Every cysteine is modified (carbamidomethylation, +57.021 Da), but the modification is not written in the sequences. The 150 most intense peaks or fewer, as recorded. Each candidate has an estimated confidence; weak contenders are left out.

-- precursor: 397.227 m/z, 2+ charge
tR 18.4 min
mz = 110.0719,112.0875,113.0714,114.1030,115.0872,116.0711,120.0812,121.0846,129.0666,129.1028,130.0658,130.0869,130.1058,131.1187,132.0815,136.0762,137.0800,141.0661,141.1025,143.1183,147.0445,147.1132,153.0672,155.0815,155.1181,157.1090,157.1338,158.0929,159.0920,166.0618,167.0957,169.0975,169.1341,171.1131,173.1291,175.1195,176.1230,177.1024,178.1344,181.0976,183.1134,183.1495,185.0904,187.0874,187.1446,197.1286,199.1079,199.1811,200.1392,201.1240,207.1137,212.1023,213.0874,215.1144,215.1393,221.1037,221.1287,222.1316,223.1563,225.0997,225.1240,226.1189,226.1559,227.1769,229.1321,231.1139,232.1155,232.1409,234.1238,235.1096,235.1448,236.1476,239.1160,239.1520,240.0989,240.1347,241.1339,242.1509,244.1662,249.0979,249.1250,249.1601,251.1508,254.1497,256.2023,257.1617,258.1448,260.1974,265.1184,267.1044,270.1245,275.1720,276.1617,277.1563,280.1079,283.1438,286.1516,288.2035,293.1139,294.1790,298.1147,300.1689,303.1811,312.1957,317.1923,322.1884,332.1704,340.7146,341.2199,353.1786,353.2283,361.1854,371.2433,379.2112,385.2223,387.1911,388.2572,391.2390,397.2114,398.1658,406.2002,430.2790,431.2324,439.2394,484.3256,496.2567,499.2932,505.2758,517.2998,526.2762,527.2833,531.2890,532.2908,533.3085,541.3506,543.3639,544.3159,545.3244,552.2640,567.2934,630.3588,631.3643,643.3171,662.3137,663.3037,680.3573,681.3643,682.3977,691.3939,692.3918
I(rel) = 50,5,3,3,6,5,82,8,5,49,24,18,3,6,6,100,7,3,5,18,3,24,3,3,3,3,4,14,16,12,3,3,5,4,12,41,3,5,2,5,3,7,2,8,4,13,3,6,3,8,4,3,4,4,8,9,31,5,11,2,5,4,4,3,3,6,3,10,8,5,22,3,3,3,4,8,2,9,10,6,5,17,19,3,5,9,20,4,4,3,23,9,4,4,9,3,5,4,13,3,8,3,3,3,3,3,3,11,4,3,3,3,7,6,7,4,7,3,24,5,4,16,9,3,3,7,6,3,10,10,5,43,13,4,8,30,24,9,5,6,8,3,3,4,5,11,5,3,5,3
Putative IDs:
1. IYELAGK, 95%
PTMs: none
Formula: C37H60N8O11
Calculated mass: 792.4382 Da
Neutral mass: 792.439 Da
Stretches of unproven order: A5-G6
Peak labels:
m/z 147.1132: y1
m/z 275.1720: y3
m/z 388.2572: y4
m/z 517.2998: y5
m/z 680.3573: y6
m/z 277.1563: b2
m/z 406.2002: b3
m/z 129.1028: y1-H2O
m/z 130.0869: y1-NH3
m/z 257.1617: y3-H2O
m/z 258.1448: y3-NH3
m/z 499.2932: y5-H2O
m/z 332.1704: y6-NH3(2+)
m/z 249.1601: a2
m/z 136.0762: Y immonium
m/z 130.1058: y1-H2O+i
m/z 137.0800: Y immonium+i
m/z 681.3643: y6+i

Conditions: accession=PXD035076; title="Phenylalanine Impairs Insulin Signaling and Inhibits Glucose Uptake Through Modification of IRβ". Taxon: Homo sapiens. Proteins were proteolysed with trypsin. The spectra come from Orbitrap Fusion Lumos, and fragmentation was by HCD.